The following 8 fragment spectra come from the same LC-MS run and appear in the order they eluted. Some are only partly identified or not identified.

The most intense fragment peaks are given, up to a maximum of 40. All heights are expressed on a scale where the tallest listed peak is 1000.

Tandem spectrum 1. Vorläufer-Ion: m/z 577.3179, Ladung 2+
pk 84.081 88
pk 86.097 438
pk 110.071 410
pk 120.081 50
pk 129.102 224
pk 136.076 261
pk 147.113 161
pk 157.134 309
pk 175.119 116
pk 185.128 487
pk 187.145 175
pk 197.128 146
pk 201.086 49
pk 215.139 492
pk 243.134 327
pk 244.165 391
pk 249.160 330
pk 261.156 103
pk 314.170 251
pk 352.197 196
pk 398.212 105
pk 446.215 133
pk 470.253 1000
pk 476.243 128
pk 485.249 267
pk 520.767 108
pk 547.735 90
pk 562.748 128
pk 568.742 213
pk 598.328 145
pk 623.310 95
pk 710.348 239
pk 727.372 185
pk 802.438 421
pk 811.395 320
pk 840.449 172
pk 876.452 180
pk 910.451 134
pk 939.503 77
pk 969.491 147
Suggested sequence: LAELEISHNK (good, 90%)
Precursor error: +6.4 ppm
Intensity explained: 43%
Species: Psylliodes chrysocephalus
Measured neutral mass: 1152.621 Da
Residues whose order the peaks leave open: none
Fragment ions:
* 84.08 = immonium K-NH3
* 86.10 = immonium L/I
* 110.07 = immonium H
* 129.10 = y1-H2O+
* 147.11 = y1+
* 157.13 = a2+
* 185.13 = b2+
* 261.16 = y2+
* 314.17 = b3+
* 398.21 = y3+
* 476.24 = y8-H2O++
* 485.25 = y4+
* 520.77 = y9++
* 598.33 = y5+
* 710.35 = y6-NH3+
* 727.37 = y6+
* 840.45 = y7+
* 969.49 = y8+

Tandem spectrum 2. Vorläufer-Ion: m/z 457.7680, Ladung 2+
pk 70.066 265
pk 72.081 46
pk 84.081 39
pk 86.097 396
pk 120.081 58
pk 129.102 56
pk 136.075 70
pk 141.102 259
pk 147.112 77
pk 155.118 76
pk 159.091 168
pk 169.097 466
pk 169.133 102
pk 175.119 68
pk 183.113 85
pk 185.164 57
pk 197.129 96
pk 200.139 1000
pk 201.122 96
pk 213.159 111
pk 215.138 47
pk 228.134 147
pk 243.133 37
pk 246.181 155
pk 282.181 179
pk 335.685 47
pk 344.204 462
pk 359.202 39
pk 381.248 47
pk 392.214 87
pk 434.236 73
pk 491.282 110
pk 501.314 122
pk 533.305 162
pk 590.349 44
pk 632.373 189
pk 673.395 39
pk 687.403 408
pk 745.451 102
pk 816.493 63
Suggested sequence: NIPVVTGSK (firm, 99%)
Precursor error: -2.0 ppm
Intensity explained: 57%
Species: Psylliodes chrysocephalus
Measured neutral mass: 913.521 Da
Residues whose order the peaks leave open: N1-I2, T6-S8
Fragment ions:
* 70.07 = immonium P
* 72.08 = immonium V
* 84.08 = immonium K-NH3
* 86.10 = immonium L/I
* 129.10 = y1-H2O+
* 147.11 = y1+
* 169.13 = int PV-CO
* 183.11 = int VT-H2O
* 197.13 = int PV
* 200.14 = a2+
* 201.12 = int VT
* 228.13 = b2+
* 344.20 = y7++
* 392.21 = y4+
* 491.28 = y5+
* 590.35 = y6+
* 687.40 = y7+

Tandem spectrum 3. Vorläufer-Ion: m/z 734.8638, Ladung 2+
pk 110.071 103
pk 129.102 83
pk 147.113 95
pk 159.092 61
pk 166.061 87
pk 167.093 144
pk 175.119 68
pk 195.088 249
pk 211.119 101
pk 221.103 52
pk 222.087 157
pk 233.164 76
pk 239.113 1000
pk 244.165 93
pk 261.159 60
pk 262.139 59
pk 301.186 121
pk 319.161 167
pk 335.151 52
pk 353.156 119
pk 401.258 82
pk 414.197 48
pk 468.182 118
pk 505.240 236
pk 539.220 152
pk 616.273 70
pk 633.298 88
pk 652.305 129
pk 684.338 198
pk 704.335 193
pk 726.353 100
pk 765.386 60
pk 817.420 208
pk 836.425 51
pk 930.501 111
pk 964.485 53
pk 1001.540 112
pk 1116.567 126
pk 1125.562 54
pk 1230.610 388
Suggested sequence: THNDAILAQWGDK (firm, 99%)
Precursor error: +1.6 ppm
Intensity explained: 77%
Species: Psylliodes chrysocephalus
Measured neutral mass: 1467.713 Da
Residues whose order the peaks leave open: none
Fragment ions:
* 110.07 = immonium H
* 129.10 = y1-H2O+
* 147.11 = y1+
* 159.09 = immonium W
* 211.12 = a2+
* 221.10 = b2-H2O+
* 239.11 = b2+
* 262.14 = y2+
* 319.16 = y3+
* 353.16 = b3+
* 414.20 = int NDAI
* 468.18 = b4+
* 505.24 = y4+
* 539.22 = b5+
* 616.27 = y5-NH3+
* 633.30 = y5+
* 652.31 = b6+
* 684.34 = y12++
* 704.34 = y6+
* 726.35 = precursor-NH3++
* 765.39 = b7+
* 817.42 = y7+
* 836.43 = b8+
* 930.50 = y8+
* 964.49 = b9+
* 1001.54 = y9+
* 1116.57 = y10+
* 1230.61 = y11+

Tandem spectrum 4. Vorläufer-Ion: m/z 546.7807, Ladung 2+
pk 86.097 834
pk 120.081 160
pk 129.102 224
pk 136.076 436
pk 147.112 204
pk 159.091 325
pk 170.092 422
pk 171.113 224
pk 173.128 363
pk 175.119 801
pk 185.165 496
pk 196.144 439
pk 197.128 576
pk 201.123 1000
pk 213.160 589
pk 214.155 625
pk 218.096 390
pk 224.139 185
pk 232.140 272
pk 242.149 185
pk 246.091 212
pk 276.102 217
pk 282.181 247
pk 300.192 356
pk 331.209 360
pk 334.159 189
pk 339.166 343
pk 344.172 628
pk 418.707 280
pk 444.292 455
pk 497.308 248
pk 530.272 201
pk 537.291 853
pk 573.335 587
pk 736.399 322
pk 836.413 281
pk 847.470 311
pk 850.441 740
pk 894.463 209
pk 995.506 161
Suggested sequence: NMGAVMTQLK (tentative, 60%)
Measured neutral mass: 1091.547 Da
Fragment ions:
* 86.10 = immonium L/I
* 129.10 = y1-H2O+
* 147.11 = y1+
* 218.10 = a2+
* 246.09 = b2+
* 847.47 = y8+
Further peaks fit a co-eluting peptide: QINYEIVGR (2+, m/z 546.30): y1+ 175.12, y2+ 232.14, b2+ 242.15, y3+ 331.21, y4+ 444.29, y5+ 573.34, y6+ 736.40, y7+ 850.44

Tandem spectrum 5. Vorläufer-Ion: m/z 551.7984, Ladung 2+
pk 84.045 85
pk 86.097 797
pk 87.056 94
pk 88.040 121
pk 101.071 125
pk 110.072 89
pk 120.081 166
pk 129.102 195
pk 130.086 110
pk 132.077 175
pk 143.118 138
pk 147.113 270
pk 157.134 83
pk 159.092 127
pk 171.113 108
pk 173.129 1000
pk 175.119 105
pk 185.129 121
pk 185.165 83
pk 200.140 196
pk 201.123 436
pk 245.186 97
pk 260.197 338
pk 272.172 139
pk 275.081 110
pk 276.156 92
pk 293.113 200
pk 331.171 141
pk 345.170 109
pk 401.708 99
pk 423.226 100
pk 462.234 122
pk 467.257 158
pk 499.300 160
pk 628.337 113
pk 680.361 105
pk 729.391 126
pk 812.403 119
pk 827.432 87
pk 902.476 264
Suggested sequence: SLAQQLWEK (firm, 98%)
Precursor error: +0.4 ppm
Intensity explained: 54%
Species: Psylliodes chrysocephalus
Measured neutral mass: 1101.582 Da
Residues whose order the peaks leave open: S1-L2, A3-L6
Fragment ions:
* 84.05 = immonium E-H2O
* 86.10 = immonium L/I
* 101.07 = immonium Q
* 129.10 = y1-H2O+
* 130.09 = y1-NH3+
* 147.11 = y1+
* 157.13 = int LA-CO
* 159.09 = immonium W
* 173.13 = a2+
* 185.13 = int LA
* 201.12 = b2+
* 276.16 = y2+
* 462.23 = y3+
* 827.43 = b7+
* 902.48 = y7+

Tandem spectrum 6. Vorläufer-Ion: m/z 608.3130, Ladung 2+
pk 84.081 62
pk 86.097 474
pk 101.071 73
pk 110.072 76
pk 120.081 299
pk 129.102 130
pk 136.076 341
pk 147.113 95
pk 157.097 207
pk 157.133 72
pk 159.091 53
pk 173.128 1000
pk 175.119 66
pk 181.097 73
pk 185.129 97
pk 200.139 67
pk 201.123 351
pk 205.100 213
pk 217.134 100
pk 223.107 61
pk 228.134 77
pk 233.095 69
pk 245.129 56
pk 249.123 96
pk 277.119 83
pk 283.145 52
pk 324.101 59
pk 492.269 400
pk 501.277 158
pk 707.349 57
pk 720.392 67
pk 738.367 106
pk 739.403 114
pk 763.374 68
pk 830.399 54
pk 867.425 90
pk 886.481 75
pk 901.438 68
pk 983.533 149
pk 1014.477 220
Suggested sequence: TMPFDVLHAGK (good, 90%)
Precursor error: -0.3 ppm
Intensity explained: 36%
Species: Psylliodes chrysocephalus
Measured neutral mass: 1214.611 Da
Residues whose order the peaks leave open: T1-M2, D5-G10
Fragment ions:
* 84.08 = immonium K-NH3
* 86.10 = immonium L/I
* 110.07 = immonium H
* 120.08 = immonium F
* 129.10 = y1-H2O+
* 147.11 = y1+
* 205.10 = a2+
* 233.10 = b2+
* 492.27 = y9++
* 739.40 = y7+
* 886.48 = y8+
* 983.53 = y9+

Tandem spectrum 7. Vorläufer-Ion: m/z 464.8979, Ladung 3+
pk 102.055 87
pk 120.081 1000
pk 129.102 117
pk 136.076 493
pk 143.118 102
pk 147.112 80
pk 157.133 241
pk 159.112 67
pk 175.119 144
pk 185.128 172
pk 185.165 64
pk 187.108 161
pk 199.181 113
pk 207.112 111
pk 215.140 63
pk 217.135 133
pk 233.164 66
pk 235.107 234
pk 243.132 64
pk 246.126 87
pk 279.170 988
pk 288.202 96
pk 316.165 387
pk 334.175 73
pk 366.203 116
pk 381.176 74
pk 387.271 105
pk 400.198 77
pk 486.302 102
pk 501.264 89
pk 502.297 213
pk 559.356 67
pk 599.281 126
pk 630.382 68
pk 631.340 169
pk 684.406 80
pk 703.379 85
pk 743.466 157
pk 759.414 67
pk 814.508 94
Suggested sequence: FPPGEAYEDVIR (firm, 99%)
Precursor error: -0.2 ppm
Intensity explained: 39%
Species: Psylliodes chrysocephalus
Measured neutral mass: 1391.672 Da
Residues whose order the peaks leave open: F1-A6
Fragment ions:
* 102.06 = immonium E
* 120.08 = immonium F
* 136.08 = immonium Y
* 175.12 = y1+
* 217.14 = a2+
* 288.20 = y2+
* 381.18 = int PPGE
* 387.27 = y3+
* 502.30 = y4+
* 599.28 = b6+
* 631.34 = y5+

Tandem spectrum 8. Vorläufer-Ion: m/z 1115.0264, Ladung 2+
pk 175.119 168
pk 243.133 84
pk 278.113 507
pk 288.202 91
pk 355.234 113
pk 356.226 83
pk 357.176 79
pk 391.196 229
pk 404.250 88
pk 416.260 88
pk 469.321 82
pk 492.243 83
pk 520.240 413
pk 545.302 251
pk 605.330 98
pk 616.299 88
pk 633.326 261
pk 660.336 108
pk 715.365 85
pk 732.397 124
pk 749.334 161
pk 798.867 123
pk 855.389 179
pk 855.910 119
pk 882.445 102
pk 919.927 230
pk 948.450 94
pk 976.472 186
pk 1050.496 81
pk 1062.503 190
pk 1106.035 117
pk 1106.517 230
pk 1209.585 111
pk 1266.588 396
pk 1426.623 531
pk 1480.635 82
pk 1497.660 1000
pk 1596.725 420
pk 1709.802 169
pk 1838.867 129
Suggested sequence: YNIELVAC(+57.02)GFNC(+57.02)KDEQLR (firm, 99%)
Precursor error: +1.3 ppm
Intensity explained: 89%
Species: Psylliodes chrysocephalus
Measured neutral mass: 2228.038 Da
Residues whose order the peaks leave open: Y1-N2, C12-K13
Fragment ions:
* 175.12 = y1+
* 243.13 = int IE
* 278.11 = b2+
* 288.20 = y2+
* 357.18 = int NIE
* 391.20 = b3+
* 416.26 = y3+
* 492.24 = a4+
* 520.24 = b4+
* 545.30 = y4+
* 605.33 = a5+
* 616.30 = b5-NH3+
* 633.33 = b5+
* 660.34 = y5+
* 715.37 = b6-NH3+
* 732.40 = b6+
* 749.33 = y12++
* 798.87 = y13++
* 919.93 = y15++
* 948.45 = y7+
* 976.47 = y16++
* 1062.50 = y8+
* 1106.04 = precursor-H2O++
* 1106.52 = precursor-NH3++
* 1209.59 = y9+
* 1266.59 = y10+
* 1426.62 = y11+
* 1480.64 = y12-NH3+
* 1497.66 = y12+
* 1596.73 = y13+
* 1709.80 = y14+
* 1838.87 = y15+

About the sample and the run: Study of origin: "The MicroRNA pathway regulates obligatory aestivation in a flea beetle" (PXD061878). The sample derives from Psylliodes chrysocephalus. The sample: material: whole body, adult females (pool of 4). Protease: trypsin. Which instrument and fragmentation? Q Exactive and HCD.